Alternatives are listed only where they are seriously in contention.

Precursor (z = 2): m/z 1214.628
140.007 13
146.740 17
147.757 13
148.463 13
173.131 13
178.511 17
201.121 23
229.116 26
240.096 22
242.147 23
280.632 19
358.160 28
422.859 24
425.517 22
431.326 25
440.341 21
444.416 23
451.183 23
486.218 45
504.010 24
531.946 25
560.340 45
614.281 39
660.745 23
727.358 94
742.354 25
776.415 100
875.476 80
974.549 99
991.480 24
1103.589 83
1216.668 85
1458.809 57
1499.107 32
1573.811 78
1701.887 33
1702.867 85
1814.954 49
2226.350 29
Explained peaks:
y5	560.340
y7 +SE	776.415
y8 +V	875.476
y9 +V	974.549
y10 +E	1103.589
y11 +L	1216.668
y13 +EL	1458.809
y14 +D	1573.811
y15 +Q	1701.887
y16 +L	1814.954
b2 +DL	229.116
b3 +E	358.160
b4 +Q	486.218
b5 +Q	614.281
b6 +L	727.358
a2	201.121
internal QL	242.147
Hits:
- DLEQQLQDELLEVVSELQTAK (prob. 99%)
Monoisotopic mass: 2427.2381 Da; Explained intensity: 65%; Backbone bonds with an ion: 13 of 20; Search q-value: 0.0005; Protein: Rho GTPase-activating protein 4 (ARHGAP4, P98171); Protein positions: 148-168; Precursor neutral mass: 2427.241 Da; Order not fixed by the main ion series: D1-L2, E9-L10, S15-E16, L17-K21

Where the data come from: Derived from Homo sapiens. Sample details: strain: HCT116; material: cells; treatment: doxorubicin and biotin; dose: doxorubicin 1 µM; biotin 50 µM; time: 24 h; medium: McCoy's 5A with dialyzed FBS; extract: streptavidin enrichment of biotinylated proteins. Proteolytic enzyme: trypsin. Spectra from Q Exactive. The software merged each recognised isotope cluster into one peak at charge 1.